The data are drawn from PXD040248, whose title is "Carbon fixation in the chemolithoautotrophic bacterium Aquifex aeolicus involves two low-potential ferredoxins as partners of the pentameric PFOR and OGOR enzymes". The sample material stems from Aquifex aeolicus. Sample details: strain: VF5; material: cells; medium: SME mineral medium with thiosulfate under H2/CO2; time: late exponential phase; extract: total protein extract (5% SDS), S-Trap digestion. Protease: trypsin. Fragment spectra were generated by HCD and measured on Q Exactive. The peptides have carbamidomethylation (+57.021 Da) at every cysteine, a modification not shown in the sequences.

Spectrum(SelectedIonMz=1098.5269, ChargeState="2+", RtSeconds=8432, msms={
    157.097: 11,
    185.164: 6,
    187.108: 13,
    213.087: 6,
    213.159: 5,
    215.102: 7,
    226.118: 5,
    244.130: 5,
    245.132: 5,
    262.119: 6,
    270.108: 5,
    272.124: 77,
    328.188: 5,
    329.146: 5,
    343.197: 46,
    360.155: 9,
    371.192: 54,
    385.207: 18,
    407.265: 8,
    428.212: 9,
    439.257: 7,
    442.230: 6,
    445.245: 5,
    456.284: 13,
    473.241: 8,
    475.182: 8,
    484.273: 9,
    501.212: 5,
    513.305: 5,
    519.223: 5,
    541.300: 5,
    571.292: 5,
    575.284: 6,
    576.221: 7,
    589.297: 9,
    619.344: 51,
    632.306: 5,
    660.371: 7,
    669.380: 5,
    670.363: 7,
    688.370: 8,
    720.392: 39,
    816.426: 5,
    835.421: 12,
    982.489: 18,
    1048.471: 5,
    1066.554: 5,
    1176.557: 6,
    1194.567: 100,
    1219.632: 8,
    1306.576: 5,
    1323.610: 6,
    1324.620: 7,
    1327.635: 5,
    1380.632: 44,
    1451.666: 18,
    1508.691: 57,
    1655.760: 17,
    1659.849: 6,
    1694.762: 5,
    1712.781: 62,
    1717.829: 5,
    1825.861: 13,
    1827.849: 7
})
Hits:
* GVDVIGFGAGEPDFDTPDFIK - 99%
Elemental formula: C101H146N22O33; Mass error: -1.4 ppm; Intensity explained: 85%; Protein's organism: Aquifex aeolicus; Order not shown by the fragments: G1-V2, P12-D13, P17-D18, F19-K21
Peak identities: 1194.567 is y10, 272.124 is b3, 1712.781 is y16, 1508.691 is y14, 371.192 is b4, 619.344 is y5, 343.197 is a4, 1380.632 is y12, 720.392 is y6, 982.489 is y8, 385.207 is int. DVIG, 1451.666 is y13, 1655.760 is y15, 456.284 is a5, 187.108 is int. VD-CO, 1825.861 is y17, 835.421 is y7, 157.097 is b2, 360.155 is int. PDF, 484.273 is b5, 473.241 is int. PDFI, 475.182 is int. PDFD, 407.265 is y3, 688.370 is b7, 215.102 is int. VD, 660.371 is a7, 1324.620 is y11 M+1, 1176.557 is y10-H2O, 1323.610 is y11, 185.164 is int. VI-CO, 262.119 is int. GFG, 213.087 is int. PD, 1694.762 is y16-H2O, 541.300 is b6, 328.188 is int. DVI, 816.426 is b9, 1306.576 is y11-NH3, 244.130 is a3, 213.159 is int. VI, 513.305 is a6